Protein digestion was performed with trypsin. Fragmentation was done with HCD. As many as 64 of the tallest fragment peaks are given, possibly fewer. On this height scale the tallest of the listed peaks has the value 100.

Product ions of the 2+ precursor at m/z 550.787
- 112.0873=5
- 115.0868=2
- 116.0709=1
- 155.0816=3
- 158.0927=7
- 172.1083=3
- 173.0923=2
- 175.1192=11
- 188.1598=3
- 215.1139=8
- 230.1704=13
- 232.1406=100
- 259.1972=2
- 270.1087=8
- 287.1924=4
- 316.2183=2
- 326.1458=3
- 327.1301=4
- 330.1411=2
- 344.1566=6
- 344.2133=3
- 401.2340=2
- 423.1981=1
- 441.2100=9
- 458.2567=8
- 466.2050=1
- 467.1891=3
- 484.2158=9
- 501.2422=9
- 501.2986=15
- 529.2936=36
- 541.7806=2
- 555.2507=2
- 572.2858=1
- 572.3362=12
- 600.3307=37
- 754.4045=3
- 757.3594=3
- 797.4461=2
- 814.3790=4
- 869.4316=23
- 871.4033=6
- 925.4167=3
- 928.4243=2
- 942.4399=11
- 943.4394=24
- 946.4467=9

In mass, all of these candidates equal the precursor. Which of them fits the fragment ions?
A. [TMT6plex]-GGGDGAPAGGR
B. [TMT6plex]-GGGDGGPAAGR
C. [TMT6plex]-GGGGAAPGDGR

It is C, [TMT6plex]-GGGGAAPGDGR. Looking at matched b and y ions, we get 8 for A, 8 for B and 13 for C.

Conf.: 99%
Ion assignments:
y1 175.1192
y2 232.1406
y5 501.2422
y9 757.3594
y10 814.3790
b1 287.1924
b2 344.2133
b3 401.2340
b4 458.2567
b5 529.2936
b6 600.3307
b8 754.4045
b9 869.4316
y1-NH3 158.0927
y2-NH3 215.1139
y3-NH3 330.1411
y5-NH3 484.2158
y6-NH3 555.2507
a1 259.1972
a2 316.2183
a5 501.2986
a6 572.3362
precursor-H2O^2 541.7806
int(PG) 155.0816
int(PGD) 270.1087
int(PGDG) 327.1301
R-NH3 immonium 112.0873
cleaved tag 230.1704